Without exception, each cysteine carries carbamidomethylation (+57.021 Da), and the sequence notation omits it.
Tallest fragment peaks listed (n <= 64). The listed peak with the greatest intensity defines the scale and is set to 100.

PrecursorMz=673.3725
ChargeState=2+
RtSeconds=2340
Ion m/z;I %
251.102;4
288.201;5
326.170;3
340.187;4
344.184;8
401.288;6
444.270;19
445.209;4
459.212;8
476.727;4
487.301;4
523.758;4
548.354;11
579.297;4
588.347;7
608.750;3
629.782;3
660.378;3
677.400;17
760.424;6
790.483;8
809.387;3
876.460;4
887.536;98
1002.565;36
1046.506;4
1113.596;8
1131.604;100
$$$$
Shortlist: {"TIEDPIEFLIR": "secure, 99%"}
Modifications: none
Molecular formula: C62H100N14O19
Monoisotopic mass: 1344.7289 Da
Intensity explained: 86%
Protein's organism: Myxococcus xanthus
Assigned peaks: {"y2": 288.201, "b3-H2O": 326.170, "int. PIE": 340.187, "b3": 344.184, "y3": 401.288, "y7^2": 444.270, "b4": 459.212, "y4": 548.354, "y5-NH3": 660.378, "y5": 677.400, "y6": 790.483, "y7": 887.536, "y8": 1002.565, "y9-H2O": 1113.596, "y9": 1131.604}

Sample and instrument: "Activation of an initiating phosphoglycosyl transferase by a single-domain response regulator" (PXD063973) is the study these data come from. The specimen is from Myxococcus xanthus DK 1622. Recorded for this sample: strain: DK1622 background; material: cells. Protease used: trypsin. Recorded with HCD fragmentation (instrument: Orbitrap Exploris 480).